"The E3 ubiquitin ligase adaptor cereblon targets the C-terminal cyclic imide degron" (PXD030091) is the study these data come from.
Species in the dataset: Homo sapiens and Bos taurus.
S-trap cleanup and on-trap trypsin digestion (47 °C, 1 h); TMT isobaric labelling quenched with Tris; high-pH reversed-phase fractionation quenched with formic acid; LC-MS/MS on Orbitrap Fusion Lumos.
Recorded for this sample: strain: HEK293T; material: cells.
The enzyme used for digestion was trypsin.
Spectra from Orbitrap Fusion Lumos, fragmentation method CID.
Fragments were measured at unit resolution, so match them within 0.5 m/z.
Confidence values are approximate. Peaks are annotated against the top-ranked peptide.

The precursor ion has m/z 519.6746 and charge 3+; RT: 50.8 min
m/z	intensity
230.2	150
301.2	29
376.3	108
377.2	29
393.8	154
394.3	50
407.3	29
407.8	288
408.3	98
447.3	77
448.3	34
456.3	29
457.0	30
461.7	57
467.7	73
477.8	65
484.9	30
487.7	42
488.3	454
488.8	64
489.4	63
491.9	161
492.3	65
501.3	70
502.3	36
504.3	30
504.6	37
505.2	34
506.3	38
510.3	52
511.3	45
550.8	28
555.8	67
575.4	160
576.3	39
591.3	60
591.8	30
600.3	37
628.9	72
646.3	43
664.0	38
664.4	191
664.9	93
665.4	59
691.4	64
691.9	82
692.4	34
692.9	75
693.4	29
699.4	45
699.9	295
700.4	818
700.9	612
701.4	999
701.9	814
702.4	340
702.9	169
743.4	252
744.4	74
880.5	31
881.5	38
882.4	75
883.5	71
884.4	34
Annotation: y1 (376.3); y2 (447.3); y4 (575.4); y5 (646.3); y6 (743.4); b3 (701.4); b4²⁺ (407.8); b5²⁺ (456.3); b6²⁺ (491.9); b8²⁺ (555.8); b9²⁺ (591.3); y3-NH3 (501.3); y1 13C (377.2); y4 13C (576.3); y6 13C (744.4)
Peptide candidates:
1. (tmt)-GK(tmt)GLPAGAAK(tmt) [firm, 99%]
Mods: a TMT 6/10/11-plex tag on the N-terminus, a TMT 6/10/11-plex tag on K2 and a TMT 6/10/11-plex tag on K10; Calculated monoisotopic mass: 1556.0018 Da; Precursor error: +0.1 ppm; Backbone bonds with an ion: 6 of 9; Protein match: PGC-1 and ERR-induced regulator in muscle protein 1 (PERM1, A5D7L8); Residues: 233-242; Species: Bos taurus; Observed mass: 1556.002 Da; Stretches of unproven order: G1-G3, G7-A8